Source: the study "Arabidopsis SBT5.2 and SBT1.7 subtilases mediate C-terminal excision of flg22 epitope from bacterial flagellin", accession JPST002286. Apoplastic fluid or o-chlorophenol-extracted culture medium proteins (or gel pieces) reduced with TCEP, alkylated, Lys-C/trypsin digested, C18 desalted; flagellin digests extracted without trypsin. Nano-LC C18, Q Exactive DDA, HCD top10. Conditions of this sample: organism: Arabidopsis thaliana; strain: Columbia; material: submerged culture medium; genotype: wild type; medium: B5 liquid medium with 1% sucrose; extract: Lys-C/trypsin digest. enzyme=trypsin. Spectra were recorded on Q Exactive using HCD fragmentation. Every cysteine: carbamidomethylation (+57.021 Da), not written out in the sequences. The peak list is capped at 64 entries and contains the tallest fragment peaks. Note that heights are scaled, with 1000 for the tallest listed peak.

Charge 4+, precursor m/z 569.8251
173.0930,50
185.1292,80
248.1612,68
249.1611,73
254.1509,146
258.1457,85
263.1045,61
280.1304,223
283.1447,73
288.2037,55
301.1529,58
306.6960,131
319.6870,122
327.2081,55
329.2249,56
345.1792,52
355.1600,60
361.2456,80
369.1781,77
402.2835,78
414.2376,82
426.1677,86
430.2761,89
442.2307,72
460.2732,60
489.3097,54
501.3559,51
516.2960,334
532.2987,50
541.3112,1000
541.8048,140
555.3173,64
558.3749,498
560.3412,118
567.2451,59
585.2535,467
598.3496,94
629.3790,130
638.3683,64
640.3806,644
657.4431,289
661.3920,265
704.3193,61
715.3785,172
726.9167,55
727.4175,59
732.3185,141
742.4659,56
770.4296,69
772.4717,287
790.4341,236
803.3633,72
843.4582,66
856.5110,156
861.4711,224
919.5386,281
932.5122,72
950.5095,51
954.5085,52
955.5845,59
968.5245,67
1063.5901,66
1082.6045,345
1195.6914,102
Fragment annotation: b5 at 541.31; b6 at 640.38; y5 at 558.37; y9 at 1082.60; y6 at 657.44; y7 at 772.47; y8 at 919.54; y9²⁺ at 541.80; y10 at 1195.69; y10²⁺ at 598.35; int. YFD at 426.17; int. SGL at 258.15; y3 at 402.28; int. PSSGL at 442.23; y14²⁺ at 770.43; b10 at 968.52; b11-H2O at 1063.59; int. PSSGLI at 555.32; int. FD at 263.10; y8²⁺ at 460.27; y13²⁺ iso1 at 727.42; y6²⁺ at 329.22; y13²⁺ at 726.92; int. SSGL at 345.18; b10-H2O at 950.51; y4 at 501.36; b11-H2O²⁺ at 532.30
Proposed sequence: GIRVDVPSSGLIYFDVGVVRK
How sure: 99%
Mods: none
Molecular formula: C104H170N28O29
Theoretical neutral mass: 2275.2689 Da
Error: +1.1 ppm
Cleavages seen: 13 of 20
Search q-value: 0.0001
Measured neutral mass: 2275.271 Da